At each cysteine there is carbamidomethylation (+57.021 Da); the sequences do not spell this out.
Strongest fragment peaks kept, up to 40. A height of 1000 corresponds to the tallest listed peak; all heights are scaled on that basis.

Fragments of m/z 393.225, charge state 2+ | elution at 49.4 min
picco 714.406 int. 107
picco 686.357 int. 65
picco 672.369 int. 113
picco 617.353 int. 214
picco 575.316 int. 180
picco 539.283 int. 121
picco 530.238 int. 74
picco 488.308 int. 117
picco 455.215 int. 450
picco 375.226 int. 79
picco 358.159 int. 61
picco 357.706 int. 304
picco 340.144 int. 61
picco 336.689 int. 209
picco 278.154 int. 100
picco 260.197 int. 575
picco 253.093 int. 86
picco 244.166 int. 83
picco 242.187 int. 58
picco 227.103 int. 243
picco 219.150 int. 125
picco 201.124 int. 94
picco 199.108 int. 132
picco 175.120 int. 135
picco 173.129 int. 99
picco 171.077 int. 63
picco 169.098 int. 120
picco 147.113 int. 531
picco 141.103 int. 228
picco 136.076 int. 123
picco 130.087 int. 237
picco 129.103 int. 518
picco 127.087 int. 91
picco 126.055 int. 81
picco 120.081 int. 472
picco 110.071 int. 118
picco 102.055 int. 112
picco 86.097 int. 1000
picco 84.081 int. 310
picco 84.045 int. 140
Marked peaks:
- y_1, 147.11
- y_2, 260.20
- y_3, 375.23
- y_4, 488.31
- y_5, 617.35
- y_6, 714.41
- y_6^2, 357.71
- b_2, 169.10
- y_1-H2O, 129.10
- y_1-NH3, 130.09
- y_2-H2O, 242.19
- a_2, 141.10
- int(PE-CO), 199.11
- int(PE), 227.10
- int(EID), 358.16
- int(PEID), 455.22
- Imm-E-H2O, 84.05
- Imm-K-NH3, 84.08
- Imm-L/I, 86.10
- Imm-E, 102.06
Proposed sequence: APEIDIK
Confidence: confident, 99%
Other candidates: none
Modified residues: none
Molecular formula: C35H60N8O12
Bond coverage: 6 of 6
Observed mass: 784.435 Da

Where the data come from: Taxonomy: Bombyx mori. Experimental condition: material: whole animal; time: pupa, day 3 post-pupation; stage: pupa. Protease: trypsin. Fragment spectra were generated by HCD and measured on Orbitrap Exploris 480.